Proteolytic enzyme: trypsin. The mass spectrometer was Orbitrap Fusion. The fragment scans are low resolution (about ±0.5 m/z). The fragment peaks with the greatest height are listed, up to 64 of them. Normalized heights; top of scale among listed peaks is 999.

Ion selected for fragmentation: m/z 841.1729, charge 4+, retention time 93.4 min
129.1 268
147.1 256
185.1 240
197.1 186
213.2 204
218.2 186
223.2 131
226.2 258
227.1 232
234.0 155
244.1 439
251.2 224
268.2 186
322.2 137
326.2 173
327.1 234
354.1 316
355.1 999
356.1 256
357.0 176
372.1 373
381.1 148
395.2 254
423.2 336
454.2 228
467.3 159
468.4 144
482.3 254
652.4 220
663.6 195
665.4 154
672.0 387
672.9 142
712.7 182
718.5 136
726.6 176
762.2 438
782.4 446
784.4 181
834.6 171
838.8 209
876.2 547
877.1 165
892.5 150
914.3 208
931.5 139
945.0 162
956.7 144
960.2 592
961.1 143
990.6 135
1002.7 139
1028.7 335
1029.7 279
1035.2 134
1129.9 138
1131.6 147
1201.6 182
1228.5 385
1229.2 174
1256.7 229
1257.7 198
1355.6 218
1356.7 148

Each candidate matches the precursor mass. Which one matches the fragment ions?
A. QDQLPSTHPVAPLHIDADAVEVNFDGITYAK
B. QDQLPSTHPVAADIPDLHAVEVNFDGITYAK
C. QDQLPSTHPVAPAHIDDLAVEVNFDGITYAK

B, that is, QDQLPSTHPVAADIPDLHAVEVNFDGITYAK. Matched b and y ions by option: 17 for A, 20 for B and 18 for C.

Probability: 0.99
Peak labels:
b3-NH3	355.1
y14++	782.4
b2	244.1
y23++	1228.5
b3	372.1
y9	1028.7
b3-H2O	354.1
y9 isotope	1029.7
y1-H2O	129.1
y1	147.1
b3-NH3 isotope	356.1
y4	482.3
y11	1256.7
b8++	454.2
y6	652.4
y12 or b25++	1355.6
y15++	838.8
y11 isotope	1257.7
y2	218.2
b16-H2O++	834.6
y17++	945.0
b4-H2O	467.3
y3	381.1